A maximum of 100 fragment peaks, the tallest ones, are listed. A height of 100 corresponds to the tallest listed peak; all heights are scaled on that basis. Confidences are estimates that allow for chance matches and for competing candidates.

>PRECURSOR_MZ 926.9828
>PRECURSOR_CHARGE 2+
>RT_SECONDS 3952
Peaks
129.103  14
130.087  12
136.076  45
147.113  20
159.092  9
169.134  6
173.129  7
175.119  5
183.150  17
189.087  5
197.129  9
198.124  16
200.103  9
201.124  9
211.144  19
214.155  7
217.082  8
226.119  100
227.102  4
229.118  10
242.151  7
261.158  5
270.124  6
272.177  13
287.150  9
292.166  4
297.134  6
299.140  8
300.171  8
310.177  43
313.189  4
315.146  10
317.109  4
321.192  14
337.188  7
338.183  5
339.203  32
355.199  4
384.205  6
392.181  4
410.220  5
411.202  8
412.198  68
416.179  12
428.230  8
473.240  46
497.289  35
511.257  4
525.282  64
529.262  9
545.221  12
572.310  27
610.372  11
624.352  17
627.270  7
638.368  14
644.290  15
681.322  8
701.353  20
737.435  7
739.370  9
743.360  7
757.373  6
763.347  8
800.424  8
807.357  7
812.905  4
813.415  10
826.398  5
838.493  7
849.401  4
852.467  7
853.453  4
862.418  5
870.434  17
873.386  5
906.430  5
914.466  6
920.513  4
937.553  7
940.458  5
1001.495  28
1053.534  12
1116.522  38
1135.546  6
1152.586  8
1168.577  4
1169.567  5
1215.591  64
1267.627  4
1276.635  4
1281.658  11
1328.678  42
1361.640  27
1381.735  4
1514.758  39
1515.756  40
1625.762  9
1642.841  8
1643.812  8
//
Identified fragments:
y(1)-H2O: 129.10
y(1)-NH3: 130.09
Imm-Y: 136.08
y(1): 147.11
Imm-W: 159.09
a(2): 183.15
PQ-CO internal: 198.12
VE-CO internal: 201.12
b(2): 211.14
PQ internal: 226.12
VE internal: 229.12
WI-CO internal: 272.18
QW-CO internal: 287.15
y(2)-H2O: 292.17
WI internal: 300.17
y(2): 310.18
QW internal: 315.15
DSN internal: 317.11
b(3)-H2O: 321.19
b(3): 339.20
EVY internal: 392.18
PQW internal: 412.20
VDSN internal: 416.18
QWI internal: 428.23
y(3): 473.24
a(4): 497.29
b(4): 525.28
y(4): 572.31
a(5): 610.37
PQWIV internal: 624.35
b(5): 638.37
y(5): 701.35
b(6): 737.44
y(6): 800.42
y(13)-H2O²⁺: 812.91
b(7): 852.47
y(14)²⁺: 870.43
y(7): 914.47
y(8): 1001.50
b(9): 1053.53
y(9): 1116.52
y(10): 1215.59
b(11): 1281.66
y(11): 1328.68
y(12): 1514.76
y(12) 13C: 1515.76
What it could be: {"IPQWIVDSNVEVYYK": "99%"}
Mods: none | Calculated monoisotopic mass: 1851.9407 Da | Error: +5.6 ppm | Cleavages seen: 14 of 14 | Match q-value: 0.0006 | Measured neutral mass: 1851.951 Da | Residues the ladder does not order: none

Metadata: Cleavage enzyme: trypsin. Tandem mass spectra were obtained by HCD.